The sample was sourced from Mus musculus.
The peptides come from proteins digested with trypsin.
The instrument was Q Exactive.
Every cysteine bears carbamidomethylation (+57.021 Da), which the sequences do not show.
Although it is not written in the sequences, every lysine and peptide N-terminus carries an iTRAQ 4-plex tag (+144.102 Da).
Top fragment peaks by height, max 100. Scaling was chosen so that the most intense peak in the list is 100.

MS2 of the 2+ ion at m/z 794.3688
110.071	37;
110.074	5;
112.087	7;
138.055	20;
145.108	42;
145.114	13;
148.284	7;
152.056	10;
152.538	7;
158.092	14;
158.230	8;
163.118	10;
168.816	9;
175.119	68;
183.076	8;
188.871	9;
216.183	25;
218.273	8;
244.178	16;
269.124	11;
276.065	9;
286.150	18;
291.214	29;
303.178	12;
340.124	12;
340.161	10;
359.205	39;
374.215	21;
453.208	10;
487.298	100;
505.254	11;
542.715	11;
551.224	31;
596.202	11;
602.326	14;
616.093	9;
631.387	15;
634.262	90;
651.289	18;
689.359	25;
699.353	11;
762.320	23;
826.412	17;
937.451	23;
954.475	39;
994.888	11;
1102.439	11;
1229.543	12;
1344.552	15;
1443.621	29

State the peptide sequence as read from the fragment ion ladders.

Taking the precursor at m/z 794.3688 with its charge of 2+, we get a neutral mass of 1586.723 Da.

y ladder (C-terminus first), start = water + proton (19.018):
y1 175.119: +156.101 = R
y2 303.178: +128.059 = Q
y3 374.215: +71.037 = A
y4 487.298: +113.083 = L/I
y5 602.326: +115.028 = D
y6 689.359: +87.033 = S
y7 826.412: +137.053 = H
y8 954.475: +128.063 = Q
y10 1229.543: +275.068 = possibly C(+57.02) + D (order not shown)
y11 1344.552: +115.009 = D
The gap from the last y ion to the whole peptide (MH+) is 243.18, which corresponds to V with the terminal +144.10

b ions in order from the N-terminus, measured from a proton (1.007):
b1 244.178: +243.171 = V with the terminal +144.10
b2 359.205: +115.027 = D
b4 634.262: +275.057 = possibly C(+57.02) + D (order not shown)
b5 762.320: +128.058 = Q

That gives VD[275.057]QHSDLAQR; these steps do not settle the rest. Read L as L or I.

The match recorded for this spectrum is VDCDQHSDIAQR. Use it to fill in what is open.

275.057: C[Carbamidomethyl]D, 275.058 by calculation
Calculated mass 1586.723 Da; observed 1586.723 Da.

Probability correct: 0.99
Ions assigned: 175.119 -> y1 | 303.178 -> y2 | 374.215 -> y3 | 487.298 -> y4 | 602.326 -> y5 | 689.359 -> y6 | 826.412 -> y7 | 954.475 -> y8 | 1229.543 -> y10 | 1344.552 -> y11 | 244.178 -> b1 | 359.205 -> b2 | 634.262 -> b4 | 762.320 -> b5 | 551.224 -> b8++ | 158.092 -> y1-NH3 | 286.150 -> y2-NH3 | 937.451 -> y8-NH3 | 542.715 -> b8-NH3++ | 216.183 -> a1 | 276.065 -> internal DC | 340.124 -> internal HSD | 453.208 -> internal HSDI | 110.071 -> imm H | 112.087 -> imm R-NH3 | 145.108 -> intact tag